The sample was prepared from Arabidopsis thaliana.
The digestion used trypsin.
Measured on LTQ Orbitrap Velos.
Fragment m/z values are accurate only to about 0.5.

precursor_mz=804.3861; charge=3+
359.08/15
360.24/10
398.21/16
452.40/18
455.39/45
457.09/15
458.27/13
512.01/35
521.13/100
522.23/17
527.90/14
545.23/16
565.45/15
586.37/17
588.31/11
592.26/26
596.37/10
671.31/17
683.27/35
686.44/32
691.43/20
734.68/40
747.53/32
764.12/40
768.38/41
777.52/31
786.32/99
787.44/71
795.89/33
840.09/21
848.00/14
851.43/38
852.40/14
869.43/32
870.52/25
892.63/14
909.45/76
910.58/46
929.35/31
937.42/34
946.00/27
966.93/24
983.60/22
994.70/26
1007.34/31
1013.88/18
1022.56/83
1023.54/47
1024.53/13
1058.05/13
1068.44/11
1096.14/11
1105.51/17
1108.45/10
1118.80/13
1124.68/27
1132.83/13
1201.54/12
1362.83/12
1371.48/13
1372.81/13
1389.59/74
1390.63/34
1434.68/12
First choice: (+26.02)-FGQVPAGLIIPDPATNDSAPM(+15.99)EE (40%)
Peak annotations:
359.08/15 b3
360.24/10 ?
398.21/16 ?
452.40/18 ?
455.39/45 ?
457.09/15 ?
458.27/13 ?
512.01/35 ?
521.13/100 y4
522.23/17 y4+i
527.90/14 ?
545.23/16 ?
565.45/15 ?
586.37/17 ?
588.31/11 ?
592.26/26 y5
596.37/10 ?
671.31/17 ?
683.27/35 b7
686.44/32 ?
691.43/20 ?
734.68/40 ?
747.53/32 ?
764.12/40 ?
768.38/41 ?
777.52/31 ?
786.32/99 ?
787.44/71 ?
795.89/33 ?
840.09/21 ?
848.00/14 ?
851.43/38 ?
852.40/14 ?
869.43/32 ?
870.52/25 ?
892.63/14 ?
909.45/76 b9
910.58/46 ?
929.35/31 ?
937.42/34 ?
946.00/27 b19(2+)
966.93/24 ?
983.60/22 ?
994.70/26 b20(2+)
1007.34/31 ?
1013.88/18 ?
1022.56/83 b10
1023.54/47 b10+i
1024.53/13 ?
1058.05/13 ?
1068.44/11 b21(2+)
1096.14/11 ?
1105.51/17 ?
1108.45/10 ?
1118.80/13 ?
1124.68/27 ?
1132.83/13 b22(2+)
1201.54/12 ?
1362.83/12 ?
1371.48/13 y13-H2O
1372.81/13 ?
1389.59/74 y13
1390.63/34 y13+i
1434.68/12 ?